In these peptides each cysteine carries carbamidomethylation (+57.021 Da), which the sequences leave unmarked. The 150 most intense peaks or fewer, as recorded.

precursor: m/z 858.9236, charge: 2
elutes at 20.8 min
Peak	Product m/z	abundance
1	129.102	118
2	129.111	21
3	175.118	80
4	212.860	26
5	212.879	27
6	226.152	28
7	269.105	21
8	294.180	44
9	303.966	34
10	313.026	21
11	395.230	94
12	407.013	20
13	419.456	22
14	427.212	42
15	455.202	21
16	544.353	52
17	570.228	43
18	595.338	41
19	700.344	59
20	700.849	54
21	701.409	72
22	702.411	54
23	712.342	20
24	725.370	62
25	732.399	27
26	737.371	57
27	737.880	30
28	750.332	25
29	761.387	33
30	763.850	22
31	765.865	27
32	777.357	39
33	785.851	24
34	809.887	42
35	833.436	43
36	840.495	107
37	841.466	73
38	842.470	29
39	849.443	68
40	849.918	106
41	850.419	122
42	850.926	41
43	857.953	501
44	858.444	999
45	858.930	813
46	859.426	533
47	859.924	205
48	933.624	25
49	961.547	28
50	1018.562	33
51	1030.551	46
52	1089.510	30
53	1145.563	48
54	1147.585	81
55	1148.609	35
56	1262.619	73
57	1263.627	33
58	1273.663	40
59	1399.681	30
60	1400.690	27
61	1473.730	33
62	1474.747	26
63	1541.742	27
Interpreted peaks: y2 +FK at 294.180 | y3 +T at 395.230 | y5 +SI at 595.338 | y6 +H at 732.399 | y7 +T at 833.436 | y8 +K at 961.547 | y9 +G at 1018.562 | y10 +E at 1147.585 | y11 +D at 1262.619 | y12 +H at 1399.681 | y12 2+ at 700.344 | y13 2+ +M at 765.865 | b4 at 455.202 | b5 +D at 570.228 | b13 2+ at 712.342 | b14 2+ +F at 785.851 | y1-H2O at 129.102 | b14-NH3 2+ at 777.357 | precursor-H2O 2+ at 849.918 | precursor-NH3 2+ at 850.419 | y12 2+ isotope at 700.849 | precursor-NH3 2+ isotope at 850.926 | y11 isotope at 1263.627 | y12 isotope at 1400.690
Likeliest peptide: VSMHDEGKTHSITFK
Probability correct: 0.99
PTMs: none; Molecular formula: C74H117N21O24S; Monoisotopic mass: 1715.8301 Da; Precursor error: +1.5 ppm; Organism: Mus musculus; Neutral mass: 1715.833 Da; Order taken from the database: V1-S2, S11-I12

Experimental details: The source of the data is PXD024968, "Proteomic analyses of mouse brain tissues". The sample was prepared from Mus musculus. Proteins were digested with trypsin. The peptide ions were fragmented by HCD; the mass spectrometer was Q Exactive HF.